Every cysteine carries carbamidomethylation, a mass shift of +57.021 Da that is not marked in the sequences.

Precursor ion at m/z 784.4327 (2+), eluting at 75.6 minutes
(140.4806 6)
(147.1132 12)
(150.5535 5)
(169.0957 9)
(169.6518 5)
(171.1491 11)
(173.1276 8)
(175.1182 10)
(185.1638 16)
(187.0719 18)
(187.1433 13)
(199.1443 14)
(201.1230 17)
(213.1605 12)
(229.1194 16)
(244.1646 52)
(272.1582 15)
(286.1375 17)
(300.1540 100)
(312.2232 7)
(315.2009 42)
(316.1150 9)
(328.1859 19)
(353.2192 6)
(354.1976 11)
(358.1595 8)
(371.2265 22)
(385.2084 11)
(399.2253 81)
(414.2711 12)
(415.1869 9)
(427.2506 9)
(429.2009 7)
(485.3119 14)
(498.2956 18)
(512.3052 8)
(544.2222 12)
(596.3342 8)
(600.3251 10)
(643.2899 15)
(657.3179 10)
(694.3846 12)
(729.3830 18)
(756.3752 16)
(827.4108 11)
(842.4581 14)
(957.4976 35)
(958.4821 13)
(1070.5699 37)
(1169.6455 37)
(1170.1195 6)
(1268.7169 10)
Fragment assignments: 147.1132 y1, 169.0957 internal AP, 171.1491 internal VV-CO, 185.1638 internal IV-CO, 187.0719 b2, 199.1443 internal VV, 201.1230 internal DI-CO, 213.1605 internal IV, 229.1194 internal DI, 244.1646 y2, 272.1582 a3, 300.1540 b3, 315.2009 y3, 316.1150 internal EDA, 328.1859 internal DIV, 358.1595 internal DIE, 399.2253 b4, 414.2711 y4, 415.1869 internal EDAV, 429.2009 internal IEDA, 485.3119 y5, 498.2956 b5, 600.3251 y6, 729.3830 y7, 842.4581 y8, 957.4976 y9, 1070.5699 y10, 1169.6455 y11, 1268.7169 y12
Call: ADIVVLDIEDAVAPK (prob. 0.99)
Calculated monoisotopic mass: 1566.8505 Da; Share of listed intensity explained: 74%; Backbone bonds with an ion: 13 of 14

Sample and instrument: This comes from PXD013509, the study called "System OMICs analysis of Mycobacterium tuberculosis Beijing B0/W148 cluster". The biological source of the sample is Mycobacterium tuberculosis. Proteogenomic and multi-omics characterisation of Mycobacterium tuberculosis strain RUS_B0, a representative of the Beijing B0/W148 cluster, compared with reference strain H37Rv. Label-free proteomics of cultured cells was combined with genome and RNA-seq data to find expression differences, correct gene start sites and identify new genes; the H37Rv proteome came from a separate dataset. Recorded for this sample: material: cells; medium: Middlebrook 7H9 with OADC; extract: whole-cell lysate, in-gel trypsin digest. Cleavage enzyme: trypsin. Acquisition was done on Q Exactive.